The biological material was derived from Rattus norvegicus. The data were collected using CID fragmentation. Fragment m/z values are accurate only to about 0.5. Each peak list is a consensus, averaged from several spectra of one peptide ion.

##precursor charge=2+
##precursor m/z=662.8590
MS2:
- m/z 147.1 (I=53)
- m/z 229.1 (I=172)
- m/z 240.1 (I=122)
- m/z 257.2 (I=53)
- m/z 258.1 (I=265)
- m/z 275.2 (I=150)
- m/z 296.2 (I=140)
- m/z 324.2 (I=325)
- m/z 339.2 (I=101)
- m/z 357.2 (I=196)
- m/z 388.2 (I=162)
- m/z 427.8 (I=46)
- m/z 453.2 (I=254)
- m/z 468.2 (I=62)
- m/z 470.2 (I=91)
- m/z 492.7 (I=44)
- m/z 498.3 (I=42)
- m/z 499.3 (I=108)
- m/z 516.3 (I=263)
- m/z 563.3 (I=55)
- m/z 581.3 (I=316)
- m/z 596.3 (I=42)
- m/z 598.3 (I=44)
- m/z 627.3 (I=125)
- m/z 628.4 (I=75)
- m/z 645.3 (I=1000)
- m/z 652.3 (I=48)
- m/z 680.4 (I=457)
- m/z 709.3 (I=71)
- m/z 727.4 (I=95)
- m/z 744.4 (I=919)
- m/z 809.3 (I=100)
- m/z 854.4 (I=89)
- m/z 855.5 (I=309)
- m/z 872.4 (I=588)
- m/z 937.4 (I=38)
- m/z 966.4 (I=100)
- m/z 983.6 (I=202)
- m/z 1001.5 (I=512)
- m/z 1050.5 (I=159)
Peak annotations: 147.1 y1 +K | 275.2 y2 +Q | 388.2 y3 +I | 516.3 y4 +Q | 645.3 y5 +E | 744.4 y6 +V | 872.4 y7 +Q | 1001.5 y8 +E | 324.2 b3 +Q[-17.0265]LV | 453.2 b4 +E | 581.3 b5 +Q | 680.4 b6 +V | 809.3 b7 +E | 937.4 b8 +Q | 1050.5 b9 +I | 257.2 y2-H2O | 258.1 y2-NH3 | 498.3 y4-H2O | 499.3 y4-NH3 | 627.3 y5-H2O | 727.4 y6-NH3 | 854.4 y7-H2O | 855.5 y7-NH3 | 427.8 y7-H2O^2 | 983.6 y8-H2O | 598.3 y10-H2O^2 | 563.3 b5-H2O | 296.2 a3 | 652.3 a6
Peptide candidates:
* Q[-17.0265]LVEQVEQIQK: firm
Modified residues: cyclisation to pyroglutamate on Q1
Calculated monoisotopic mass: 1323.7034 Da
Matched intensity: 87%
Backbone bonds with an ion: 8 of 10
Protein match: Transmembrane emp24 domain-containing protein 9 (Tmed9, Q5I0E7)
Position in protein: 170-180